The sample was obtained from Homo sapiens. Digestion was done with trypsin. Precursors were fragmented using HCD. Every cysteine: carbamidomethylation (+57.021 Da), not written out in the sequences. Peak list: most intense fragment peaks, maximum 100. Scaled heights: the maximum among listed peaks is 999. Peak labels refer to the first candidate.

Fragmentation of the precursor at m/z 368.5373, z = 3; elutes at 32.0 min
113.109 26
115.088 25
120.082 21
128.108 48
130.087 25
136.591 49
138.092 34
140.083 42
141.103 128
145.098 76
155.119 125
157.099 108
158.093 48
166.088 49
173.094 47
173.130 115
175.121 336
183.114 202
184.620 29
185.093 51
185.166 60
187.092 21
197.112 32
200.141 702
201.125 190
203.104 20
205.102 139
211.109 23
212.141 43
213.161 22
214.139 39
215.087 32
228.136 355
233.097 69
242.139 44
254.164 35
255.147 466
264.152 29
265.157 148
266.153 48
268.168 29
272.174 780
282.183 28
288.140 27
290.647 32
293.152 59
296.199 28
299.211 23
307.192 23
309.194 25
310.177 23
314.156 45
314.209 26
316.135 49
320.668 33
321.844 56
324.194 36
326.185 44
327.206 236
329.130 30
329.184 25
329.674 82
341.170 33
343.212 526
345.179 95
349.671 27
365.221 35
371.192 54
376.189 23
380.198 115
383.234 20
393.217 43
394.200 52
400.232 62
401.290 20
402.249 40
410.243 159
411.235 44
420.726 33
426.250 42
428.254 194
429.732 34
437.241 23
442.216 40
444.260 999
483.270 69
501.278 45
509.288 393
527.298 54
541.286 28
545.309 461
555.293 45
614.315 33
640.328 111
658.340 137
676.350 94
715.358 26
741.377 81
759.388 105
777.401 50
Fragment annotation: 175.121 y1; 272.174 y2; 136.591 y2²⁺; 343.212 y3; 444.260 y4; 545.309 y5; 676.350 y6; 777.401 y7; 228.136 b2; 327.206 b3; 428.254 b4; 158.093 y1-NH3; 254.164 y2-H2O; 255.147 y2-NH3; 326.185 y3-NH3; 426.250 y4-H2O; 527.298 y5-H2O; 264.152 y5-H2O²⁺; 658.340 y6-H2O; 329.674 y6-H2O²⁺; 759.388 y7-H2O; 380.198 y7-H2O²⁺; 429.732 y8-H2O²⁺; 211.109 b2-NH3; 309.194 b3-H2O; 310.177 b3-NH3; 410.243 b4-H2O; 541.286 b5-H2O; 200.141 a2; 299.211 a3; 145.098 int. TA-CO; 173.094 int. TA; 173.130 int. VT-CO; 183.114 int. VT-H2O; 185.093 int. TT-H2O; 185.166 int. LV-CO; 201.125 int. VT; 203.104 int. TT; 205.102 int. TM-CO; 213.161 int. LV; 215.087 int. TM-H2O; 233.097 int. TM; 296.199 int. LVT-H2O; 314.209 int. LVT
ID: NLVTMTTAPR
Match confidence: almost certain, 99%
Modified residues: none
Monoisotopic mass: 1102.5805 Da
Intensity explained: 71%
Bond coverage: 8 of 9
Precursor neutral mass: 1102.590 Da
Residues whose order the peaks leave open: N1-L2